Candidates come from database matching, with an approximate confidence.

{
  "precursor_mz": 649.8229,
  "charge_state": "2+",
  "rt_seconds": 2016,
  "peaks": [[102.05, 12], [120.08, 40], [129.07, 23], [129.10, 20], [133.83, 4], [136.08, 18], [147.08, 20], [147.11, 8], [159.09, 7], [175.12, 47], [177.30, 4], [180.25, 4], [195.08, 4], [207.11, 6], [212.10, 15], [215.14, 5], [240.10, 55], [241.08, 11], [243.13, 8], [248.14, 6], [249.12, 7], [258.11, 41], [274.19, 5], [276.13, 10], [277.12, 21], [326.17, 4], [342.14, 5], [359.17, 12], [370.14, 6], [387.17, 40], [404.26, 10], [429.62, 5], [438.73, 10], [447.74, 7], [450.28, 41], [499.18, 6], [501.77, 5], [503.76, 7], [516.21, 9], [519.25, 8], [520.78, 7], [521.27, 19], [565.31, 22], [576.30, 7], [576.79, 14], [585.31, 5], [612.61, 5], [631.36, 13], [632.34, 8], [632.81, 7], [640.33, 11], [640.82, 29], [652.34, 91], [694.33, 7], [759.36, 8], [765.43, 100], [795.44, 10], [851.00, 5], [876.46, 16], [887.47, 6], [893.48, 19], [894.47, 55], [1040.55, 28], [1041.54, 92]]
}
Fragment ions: y1 +R 175.12, y3 +FK 450.28, y4 +D 565.31, y5 +S 652.34, y6 +L 765.43, y7 +Q[Deamidated] 894.47, y7(2+) 447.74, y8 +F 1041.54, y8(2+) 521.27, y9(2+) +Q 585.31, b2 +EQ 258.11, y7-18 876.46, y7-18(2+) 438.73, y9-18(2+) 576.30, y9-17(2+) 576.79, b2-18 240.10, b2-17 241.08, b3-18 387.17, b4-18 516.21, a1 102.05, precursor-18(2+) 640.82, internal Q[Deamidated]L-28 215.14, internal Q[Deamidated]L 243.13, internal QF-28 248.14, internal FQ[Deamidated]-28 249.12, internal QF 276.13, internal FQ[Deamidated] 277.12, immonium F 120.08
First choice: EQFQ[Deamidated]LSDFKR 0.99
Modifications: deamidation on Q4
Elemental formula: C58H87N15O19
Calculated mass: 1297.6303 Da
Precursor mass error: +0.8 ppm
Explained intensity: 71%
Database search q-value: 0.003
Source protein: Small ribosomal subunit protein uS10 (rpsJ, A0A0H5B636)
Location: 62-71
Precursor neutral mass: 1297.631 Da
Stretches of unproven order: F8-K9

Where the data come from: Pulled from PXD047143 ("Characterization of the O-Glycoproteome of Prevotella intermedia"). Species sampled: Prevotella intermedia ATCC 25611 = DSM 20706. The sample: strain: ATCC 25611. Peptides were generated by digestion with trypsin. Data were collected on Orbitrap Fusion Lumos.